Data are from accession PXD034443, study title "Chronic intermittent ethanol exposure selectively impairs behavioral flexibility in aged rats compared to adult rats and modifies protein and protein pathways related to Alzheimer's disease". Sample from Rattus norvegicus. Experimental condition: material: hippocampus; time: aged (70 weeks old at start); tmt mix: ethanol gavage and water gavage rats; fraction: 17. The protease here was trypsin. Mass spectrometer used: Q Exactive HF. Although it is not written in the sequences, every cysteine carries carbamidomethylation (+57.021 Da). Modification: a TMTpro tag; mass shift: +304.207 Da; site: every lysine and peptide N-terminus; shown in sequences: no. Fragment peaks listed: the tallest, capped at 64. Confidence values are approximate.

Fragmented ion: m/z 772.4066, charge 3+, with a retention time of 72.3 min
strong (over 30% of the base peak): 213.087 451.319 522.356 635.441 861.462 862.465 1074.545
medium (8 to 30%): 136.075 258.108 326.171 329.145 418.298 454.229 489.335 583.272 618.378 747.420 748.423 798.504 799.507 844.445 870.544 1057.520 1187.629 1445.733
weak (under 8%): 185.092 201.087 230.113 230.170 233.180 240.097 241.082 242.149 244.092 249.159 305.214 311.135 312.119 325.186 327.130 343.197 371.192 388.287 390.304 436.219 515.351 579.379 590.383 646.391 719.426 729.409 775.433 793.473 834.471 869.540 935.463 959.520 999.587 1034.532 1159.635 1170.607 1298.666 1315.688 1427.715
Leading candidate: PLMECVQMTQDVQK
Chance of being right: 0.90
Molecular formula: C86[13C]14H169N21[15N]4O30S3
Monoisotopic mass: 2314.1980 Da
Matched intensity: 10%
Source protein: ATP-dependent 6-phosphofructokinase, platelet type (Pfkp, P47860)
Protein's organism: Rattus norvegicus
Peptide ends: one end was not made by the enzyme
Order not fixed by the main ion series: P1-L2, Q7-Q10, D11-V12
Annotated peaks: 305.214 [cleaved tag], 451.319 [y1], 515.351 [b2], 579.379 [y2], 646.391 [b3], 775.433 [b4], 793.473 [y4], 935.463 [b5], 1034.532 [b6]